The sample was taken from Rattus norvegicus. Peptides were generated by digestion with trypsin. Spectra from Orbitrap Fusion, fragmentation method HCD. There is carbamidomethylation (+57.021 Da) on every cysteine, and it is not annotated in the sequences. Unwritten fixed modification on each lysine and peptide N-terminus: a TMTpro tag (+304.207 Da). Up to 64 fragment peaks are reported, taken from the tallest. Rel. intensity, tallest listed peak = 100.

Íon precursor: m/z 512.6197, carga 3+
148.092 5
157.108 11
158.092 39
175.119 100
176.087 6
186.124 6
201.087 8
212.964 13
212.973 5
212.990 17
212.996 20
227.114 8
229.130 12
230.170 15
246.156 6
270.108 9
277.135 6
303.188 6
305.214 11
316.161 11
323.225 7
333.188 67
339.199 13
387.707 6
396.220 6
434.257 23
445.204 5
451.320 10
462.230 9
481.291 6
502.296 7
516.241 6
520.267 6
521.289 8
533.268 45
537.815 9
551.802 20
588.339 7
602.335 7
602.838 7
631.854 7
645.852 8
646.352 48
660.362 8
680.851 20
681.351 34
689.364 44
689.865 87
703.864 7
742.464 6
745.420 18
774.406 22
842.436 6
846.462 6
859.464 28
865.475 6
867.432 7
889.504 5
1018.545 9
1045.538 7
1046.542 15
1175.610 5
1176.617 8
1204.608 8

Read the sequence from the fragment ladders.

Precursor (3+) at m/z 512.6197: neutral mass 1534.837 Da.

Reading the y ions from the C-terminus, with water plus a proton (19.018) as the start:
y1 175.119: +156.101 = R
y2 246.156: +71.037 = A
y3 333.188: +87.032 = S
y4 462.230: +129.042 = E
y5 533.268: +71.038 = A
y6 646.352: +113.084 = L/I
y7 745.420: +99.068 = V
y8 859.464: +114.044 = N
End of the y ladder to MH+: 676.38 = possibly W + W, after taking off the terminal +304.21

b series, read from the N-terminus, starting from a proton (1.007):
b1 434.257: +433.250 = E with the terminal +304.21
b2 521.289: +87.032 = S

Across the two ladders, b 521.289 to the complement of y 859.464: 156.10 = R

The matched peptide is ESRNVLAESAR, calculated mass 1534.839 Da. The steps do not tell L from I, so the letters chosen there are not shown by the ladders.

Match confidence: 99%
Matched peaks: [(157.108, "y1-H2O"), (158.092, "y1-NH3"), (175.119, "y1"), (201.087, "internal AE"), (229.130, "y2-NH3"), (246.156, "y2"), (305.214, "whole tag"), (316.161, "y3-NH3"), (333.188, "y3"), (339.199, "b3²⁺"), (387.707, "b4-NH3²⁺"), (396.220, "b4²⁺"), (434.257, "b1"), (445.204, "y4-NH3"), (462.230, "y4"), (502.296, "b6²⁺"), (516.241, "y5-NH3"), (521.289, "b2"), (533.268, "y5"), (537.815, "b7²⁺"), (551.802, "y10²⁺"), (602.335, "b8²⁺"), (602.838, "b8²⁺ 13C"), (645.852, "b9²⁺"), (646.352, "y6"), (660.362, "b3-NH3"), (745.420, "y7"), (774.406, "b4-NH3"), (842.436, "y8-NH3"), (859.464, "y8")]